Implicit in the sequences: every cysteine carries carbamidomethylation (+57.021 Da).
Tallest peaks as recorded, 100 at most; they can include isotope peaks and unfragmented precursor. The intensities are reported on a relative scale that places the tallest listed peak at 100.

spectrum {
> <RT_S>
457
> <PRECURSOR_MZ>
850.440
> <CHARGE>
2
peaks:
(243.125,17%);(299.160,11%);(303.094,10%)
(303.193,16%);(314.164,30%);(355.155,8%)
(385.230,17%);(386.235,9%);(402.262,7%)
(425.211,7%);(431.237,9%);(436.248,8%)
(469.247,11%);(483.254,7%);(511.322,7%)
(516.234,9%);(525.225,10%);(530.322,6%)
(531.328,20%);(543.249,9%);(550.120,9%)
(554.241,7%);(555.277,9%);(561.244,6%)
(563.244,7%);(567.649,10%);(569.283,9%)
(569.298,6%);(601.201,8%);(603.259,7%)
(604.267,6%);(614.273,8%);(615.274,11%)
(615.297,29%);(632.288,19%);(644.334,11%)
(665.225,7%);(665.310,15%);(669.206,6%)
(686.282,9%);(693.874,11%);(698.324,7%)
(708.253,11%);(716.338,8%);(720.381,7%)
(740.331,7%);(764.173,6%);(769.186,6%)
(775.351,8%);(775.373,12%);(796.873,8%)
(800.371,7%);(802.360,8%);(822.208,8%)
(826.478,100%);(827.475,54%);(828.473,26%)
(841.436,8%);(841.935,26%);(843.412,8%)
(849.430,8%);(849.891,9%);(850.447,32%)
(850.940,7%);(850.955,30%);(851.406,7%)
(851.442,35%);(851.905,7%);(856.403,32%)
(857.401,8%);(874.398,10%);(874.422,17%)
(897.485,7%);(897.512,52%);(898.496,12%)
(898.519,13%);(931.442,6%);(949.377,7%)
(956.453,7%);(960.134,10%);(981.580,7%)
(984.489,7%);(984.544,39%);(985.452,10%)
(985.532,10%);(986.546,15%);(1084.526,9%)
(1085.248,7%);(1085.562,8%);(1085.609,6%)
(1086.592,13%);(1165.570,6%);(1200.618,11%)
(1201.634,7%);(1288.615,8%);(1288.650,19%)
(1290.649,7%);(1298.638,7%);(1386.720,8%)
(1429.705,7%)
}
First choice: IEAVSDTSAPQAQVGVK
Probability: 99%
Bonds covered: 9 of 16
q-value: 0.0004
Observed mass: 1698.865 Da
Residues whose order the peaks leave open: I1-A3, P10-A12, V14-K17
Assigned peaks:
m/z 826.48: y8+
m/z 827.48: y8+ isotope
m/z 897.51: y9+
m/z 984.54: y10+
m/z 856.40: b9-H2O+
m/z 850.45: prec++
m/z 314.16: b3+
m/z 850.96: prec++ isotope
m/z 615.30: b6+
m/z 841.94: prec-NH3++
m/z 828.47: y8+ 2nd isotope
m/z 874.42: b9+
m/z 898.52: y9+ isotope
m/z 1200.62: y12+
m/z 644.33: y13++
m/z 693.87: y14++
m/z 857.40: b9-H2O+ isotope
m/z 841.44: prec-H2O++
m/z 716.34: b7+
m/z 1386.72: y14+
m/z 425.21: int. PQAQ
m/z 720.38: y15-H2O++
m/z 402.26: y4+
m/z 1298.64: b13+
m/z 698.32: b7-H2O+
m/z 530.32: y5+
m/z 1085.61: y11+

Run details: This one is from Mus musculus. Sample details: method: nanoLC-MS/MS, timsTOF Pro. Enzymatic digestion was performed using trypsin.